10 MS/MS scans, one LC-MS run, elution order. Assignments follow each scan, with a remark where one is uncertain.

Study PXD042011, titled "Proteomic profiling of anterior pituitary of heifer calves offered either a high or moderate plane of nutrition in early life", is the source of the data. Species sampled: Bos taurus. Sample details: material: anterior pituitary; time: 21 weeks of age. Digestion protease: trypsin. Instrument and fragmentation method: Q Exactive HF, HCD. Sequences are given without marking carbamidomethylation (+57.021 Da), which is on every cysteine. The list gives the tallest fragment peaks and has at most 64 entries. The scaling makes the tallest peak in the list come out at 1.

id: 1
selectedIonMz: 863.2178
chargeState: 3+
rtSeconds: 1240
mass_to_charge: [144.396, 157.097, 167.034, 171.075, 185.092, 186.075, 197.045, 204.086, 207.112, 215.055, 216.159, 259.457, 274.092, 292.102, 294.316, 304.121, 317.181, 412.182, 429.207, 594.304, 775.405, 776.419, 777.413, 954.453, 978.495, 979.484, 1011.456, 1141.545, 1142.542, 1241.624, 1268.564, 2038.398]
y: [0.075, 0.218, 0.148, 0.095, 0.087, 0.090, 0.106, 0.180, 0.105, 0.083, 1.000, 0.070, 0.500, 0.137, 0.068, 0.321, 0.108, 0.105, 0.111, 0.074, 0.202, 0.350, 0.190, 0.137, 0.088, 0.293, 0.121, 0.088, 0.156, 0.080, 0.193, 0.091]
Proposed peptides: no reliable match

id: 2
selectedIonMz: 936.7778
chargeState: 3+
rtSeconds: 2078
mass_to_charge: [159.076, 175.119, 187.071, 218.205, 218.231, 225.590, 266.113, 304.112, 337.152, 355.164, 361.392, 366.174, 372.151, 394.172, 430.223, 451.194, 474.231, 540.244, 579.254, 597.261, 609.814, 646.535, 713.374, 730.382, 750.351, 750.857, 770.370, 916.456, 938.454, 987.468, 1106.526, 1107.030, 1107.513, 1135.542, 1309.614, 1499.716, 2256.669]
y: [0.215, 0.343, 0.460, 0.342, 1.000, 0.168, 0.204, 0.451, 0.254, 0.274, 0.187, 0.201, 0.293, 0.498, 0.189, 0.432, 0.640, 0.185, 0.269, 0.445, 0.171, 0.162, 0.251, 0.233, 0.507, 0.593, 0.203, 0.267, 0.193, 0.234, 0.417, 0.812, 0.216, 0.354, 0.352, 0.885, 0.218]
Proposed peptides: not identified

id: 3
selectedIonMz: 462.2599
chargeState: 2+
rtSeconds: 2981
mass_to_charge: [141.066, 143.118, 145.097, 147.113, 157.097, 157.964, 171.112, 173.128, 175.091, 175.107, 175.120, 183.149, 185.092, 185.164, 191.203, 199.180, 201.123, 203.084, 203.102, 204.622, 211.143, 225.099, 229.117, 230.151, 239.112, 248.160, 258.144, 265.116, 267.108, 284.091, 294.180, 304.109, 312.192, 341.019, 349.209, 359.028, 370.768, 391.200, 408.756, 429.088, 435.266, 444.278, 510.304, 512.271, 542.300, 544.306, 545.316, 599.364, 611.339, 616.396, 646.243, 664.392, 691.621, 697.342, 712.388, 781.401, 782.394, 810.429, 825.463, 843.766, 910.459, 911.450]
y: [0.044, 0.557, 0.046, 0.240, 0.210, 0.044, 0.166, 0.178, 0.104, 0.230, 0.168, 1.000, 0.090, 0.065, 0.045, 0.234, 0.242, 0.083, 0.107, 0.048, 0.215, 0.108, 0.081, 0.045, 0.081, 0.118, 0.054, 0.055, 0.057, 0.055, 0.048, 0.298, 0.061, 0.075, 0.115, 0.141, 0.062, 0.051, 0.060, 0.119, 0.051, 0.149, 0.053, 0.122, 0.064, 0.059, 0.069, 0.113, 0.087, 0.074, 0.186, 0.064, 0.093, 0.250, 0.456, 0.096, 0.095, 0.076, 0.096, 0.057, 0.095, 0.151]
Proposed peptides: no reliable match

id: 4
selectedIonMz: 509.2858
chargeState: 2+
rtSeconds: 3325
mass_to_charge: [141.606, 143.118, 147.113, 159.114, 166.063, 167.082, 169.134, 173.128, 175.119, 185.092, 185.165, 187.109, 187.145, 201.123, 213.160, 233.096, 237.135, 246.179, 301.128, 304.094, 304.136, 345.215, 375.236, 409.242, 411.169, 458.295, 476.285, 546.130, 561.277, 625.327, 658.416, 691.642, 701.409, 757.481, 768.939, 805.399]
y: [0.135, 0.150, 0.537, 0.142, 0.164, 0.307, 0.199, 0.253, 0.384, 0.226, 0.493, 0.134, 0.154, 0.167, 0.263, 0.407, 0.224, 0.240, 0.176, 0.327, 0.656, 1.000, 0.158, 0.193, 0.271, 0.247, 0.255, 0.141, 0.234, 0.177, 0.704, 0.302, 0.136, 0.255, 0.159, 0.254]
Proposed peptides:
#1 EMVSLLPTK	80%
#2 none of these	20%
Fragment assignments:
y1+	147.113
y3+	345.215
y4+	458.295
y6+	658.416
y7+	757.481
a2+	233.096

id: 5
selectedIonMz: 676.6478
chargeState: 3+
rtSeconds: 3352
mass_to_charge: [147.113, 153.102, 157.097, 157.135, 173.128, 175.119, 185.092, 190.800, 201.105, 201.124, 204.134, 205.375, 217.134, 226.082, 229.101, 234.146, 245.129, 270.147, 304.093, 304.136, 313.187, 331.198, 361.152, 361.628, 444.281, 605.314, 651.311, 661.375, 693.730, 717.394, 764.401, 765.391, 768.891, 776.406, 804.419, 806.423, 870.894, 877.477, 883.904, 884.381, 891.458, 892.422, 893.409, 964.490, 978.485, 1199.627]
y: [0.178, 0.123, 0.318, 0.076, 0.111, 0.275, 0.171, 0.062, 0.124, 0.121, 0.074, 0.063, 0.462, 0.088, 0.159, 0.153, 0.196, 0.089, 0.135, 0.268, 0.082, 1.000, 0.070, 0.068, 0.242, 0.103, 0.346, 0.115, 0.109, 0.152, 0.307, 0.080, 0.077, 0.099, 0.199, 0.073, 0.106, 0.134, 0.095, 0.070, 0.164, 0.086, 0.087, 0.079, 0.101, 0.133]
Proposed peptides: unknown
Some peaks fit a peptide that may have been co-isolated: IADDHVILSSSSSCLLPSK/3 at m/z 677.01, with y1+ 147.113, y2+ 234.146, y3+ 331.198, y4+ 444.281, b6+ 651.311, y6+ 717.394, b8+ 877.477, y8+ 891.458

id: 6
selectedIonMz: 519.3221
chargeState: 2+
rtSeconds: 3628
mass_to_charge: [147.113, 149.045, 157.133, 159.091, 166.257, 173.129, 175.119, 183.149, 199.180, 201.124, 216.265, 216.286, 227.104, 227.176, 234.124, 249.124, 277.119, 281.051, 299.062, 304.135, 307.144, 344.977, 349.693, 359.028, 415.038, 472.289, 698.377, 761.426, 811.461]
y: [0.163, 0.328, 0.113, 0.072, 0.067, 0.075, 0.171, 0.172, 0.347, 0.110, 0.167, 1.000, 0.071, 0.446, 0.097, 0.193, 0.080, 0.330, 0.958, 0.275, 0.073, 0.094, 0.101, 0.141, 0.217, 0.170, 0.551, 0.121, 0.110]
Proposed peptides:
#1 ILLPEPSIR	75%
#2 none of these	25%
Fragment assignments:
y1+	175.119
y4+	472.289
y6+	698.377
y6++	349.693
y7+	811.461
b2+	227.176
a2+	199.180

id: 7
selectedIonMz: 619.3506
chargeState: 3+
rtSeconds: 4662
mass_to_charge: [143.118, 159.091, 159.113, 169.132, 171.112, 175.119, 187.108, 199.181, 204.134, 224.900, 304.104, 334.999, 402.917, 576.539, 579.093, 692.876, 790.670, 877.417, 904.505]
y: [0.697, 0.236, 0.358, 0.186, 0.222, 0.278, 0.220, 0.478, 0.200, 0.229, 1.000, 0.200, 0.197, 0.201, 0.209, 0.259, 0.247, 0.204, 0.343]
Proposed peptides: no peptide assigned

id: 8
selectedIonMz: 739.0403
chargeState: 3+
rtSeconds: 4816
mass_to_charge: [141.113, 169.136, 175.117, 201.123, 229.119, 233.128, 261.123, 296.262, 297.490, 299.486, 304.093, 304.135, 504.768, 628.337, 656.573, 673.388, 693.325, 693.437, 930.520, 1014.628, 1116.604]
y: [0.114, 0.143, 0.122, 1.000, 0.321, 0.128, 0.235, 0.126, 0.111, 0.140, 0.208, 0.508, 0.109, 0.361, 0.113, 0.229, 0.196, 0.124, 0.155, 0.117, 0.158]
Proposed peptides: none found

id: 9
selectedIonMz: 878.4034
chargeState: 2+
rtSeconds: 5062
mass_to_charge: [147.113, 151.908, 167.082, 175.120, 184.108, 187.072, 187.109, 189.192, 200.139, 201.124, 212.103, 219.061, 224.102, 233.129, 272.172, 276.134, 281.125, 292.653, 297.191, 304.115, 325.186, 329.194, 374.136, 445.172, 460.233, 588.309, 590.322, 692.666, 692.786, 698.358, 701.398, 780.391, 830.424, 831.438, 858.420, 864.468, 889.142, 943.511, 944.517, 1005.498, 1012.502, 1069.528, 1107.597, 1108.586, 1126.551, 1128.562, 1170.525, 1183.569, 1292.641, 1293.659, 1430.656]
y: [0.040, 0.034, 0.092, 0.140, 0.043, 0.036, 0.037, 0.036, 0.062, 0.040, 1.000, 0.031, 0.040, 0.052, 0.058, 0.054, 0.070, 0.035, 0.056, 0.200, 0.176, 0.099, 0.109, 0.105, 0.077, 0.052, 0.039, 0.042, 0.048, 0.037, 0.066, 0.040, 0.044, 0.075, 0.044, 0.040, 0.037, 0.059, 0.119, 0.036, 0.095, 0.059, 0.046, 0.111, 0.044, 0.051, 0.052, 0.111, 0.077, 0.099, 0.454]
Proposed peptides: unidentified

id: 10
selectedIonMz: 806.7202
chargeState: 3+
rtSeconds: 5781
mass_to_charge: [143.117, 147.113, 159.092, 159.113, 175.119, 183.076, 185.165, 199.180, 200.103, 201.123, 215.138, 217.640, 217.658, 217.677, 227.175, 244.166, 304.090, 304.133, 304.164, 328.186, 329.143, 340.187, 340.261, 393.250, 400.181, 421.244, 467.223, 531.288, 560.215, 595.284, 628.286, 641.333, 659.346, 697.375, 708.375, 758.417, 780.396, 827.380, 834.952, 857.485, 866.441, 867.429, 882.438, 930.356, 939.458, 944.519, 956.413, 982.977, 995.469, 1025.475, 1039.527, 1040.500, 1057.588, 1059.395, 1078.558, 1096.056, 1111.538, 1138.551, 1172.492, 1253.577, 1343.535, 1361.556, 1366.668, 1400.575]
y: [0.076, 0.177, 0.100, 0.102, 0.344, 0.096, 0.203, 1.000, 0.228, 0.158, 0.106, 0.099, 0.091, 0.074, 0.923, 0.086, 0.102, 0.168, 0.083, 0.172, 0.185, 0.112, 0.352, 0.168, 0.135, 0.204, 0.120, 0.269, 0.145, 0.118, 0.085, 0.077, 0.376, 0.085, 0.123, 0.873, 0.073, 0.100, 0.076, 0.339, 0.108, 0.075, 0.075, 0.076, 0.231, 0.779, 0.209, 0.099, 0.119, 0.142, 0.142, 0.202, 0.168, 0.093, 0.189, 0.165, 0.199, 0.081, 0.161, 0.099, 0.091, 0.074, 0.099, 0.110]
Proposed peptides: not identified